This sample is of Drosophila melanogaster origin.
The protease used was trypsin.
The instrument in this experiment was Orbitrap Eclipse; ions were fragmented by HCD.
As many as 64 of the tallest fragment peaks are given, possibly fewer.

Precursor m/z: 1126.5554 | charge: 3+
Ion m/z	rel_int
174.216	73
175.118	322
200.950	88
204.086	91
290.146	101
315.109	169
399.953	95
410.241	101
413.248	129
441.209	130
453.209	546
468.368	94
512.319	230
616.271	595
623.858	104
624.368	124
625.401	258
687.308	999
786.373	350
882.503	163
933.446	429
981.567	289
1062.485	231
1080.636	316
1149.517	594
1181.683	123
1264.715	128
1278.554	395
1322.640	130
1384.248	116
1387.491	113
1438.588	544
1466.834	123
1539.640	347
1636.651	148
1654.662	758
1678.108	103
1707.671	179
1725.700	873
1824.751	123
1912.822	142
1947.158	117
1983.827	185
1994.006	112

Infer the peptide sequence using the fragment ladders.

The precursor m/z of 1126.5554 at charge 3+ translates to a neutral mass of 3376.644 Da.

y ions read from the C-terminal end; the starting point is water plus a proton (19.018):
y1 175.118: +156.100 = R
y2 290.146: +115.028 = D
y3 453.209: +163.063 = Y
y4 616.271: +163.062 = Y
y5 687.308: +71.037 = A
y6 786.373: +99.065 = V
y7 933.446: +147.073 = F
y8 1062.485: +129.039 = E
y9 1149.517: +87.032 = S
y10 1278.554: +129.037 = E
y11 1438.588: +160.034 = C(+57.02)
y12 1539.640: +101.052 = T
y13 1654.662: +115.022 = D
y14 1725.700: +71.038 = A
y15 1824.751: +99.051 = V
Between the last y ion and the whole peptide (MH+): 1552.90 = a gap that this step does not resolve

b series (read from the N-terminus; start 1.007, a proton):
b(n) 413.248: +412.241 = a gap that this step does not resolve
b(n) 512.319: +99.071 = V
b(n) 625.401: +113.082 = L/I
b(n) 882.503: +257.102 = maybe A + W, or C(+57.02) + P, or E + Q; order not shown
b(n) 981.567: +99.064 = V
b(n) 1080.636: +99.069 = V
b(n) 1181.683: +101.047 = T

From b 1181.683, y 1824.751 and the neutral mass: 372.22 = a gap that this step does not resolve

These steps get as far as <gap 412.241>VL<gap 257.102>VVT<gap 372.22>VADTC(+57.02)ESEFVAYYDR, leaving the gaps open. L is written for L/I.

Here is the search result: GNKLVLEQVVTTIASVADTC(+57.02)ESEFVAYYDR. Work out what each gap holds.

412.241 Da is GNKL, whose residues add up to 412.243.
257.102 Da is EQ, whose residues add up to 257.101.
372.22 Da is TIAS, whose residues add up to 372.201.
Whole peptide: calculated 3376.650 Da, measured 3376.644.

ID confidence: 0.99
What each peak is: 175.118 (y1) | 290.146 (y2) | 453.209 (y3) | 616.271 (y4) | 687.308 (y5) | 786.373 (y6) | 933.446 (y7) | 1062.485 (y8) | 1149.517 (y9) | 1278.554 (y10) | 1438.588 (y11) | 1539.640 (y12) | 1654.662 (y13) | 1725.700 (y14) | 1824.751 (y15) | 413.248 (b4) | 512.319 (b5) | 625.401 (b6) | 882.503 (b8) | 981.567 (b9) | 1080.636 (b10) | 1181.683 (b11) | 1636.651 (y13-H2O) | 1264.715 (b12-H2O)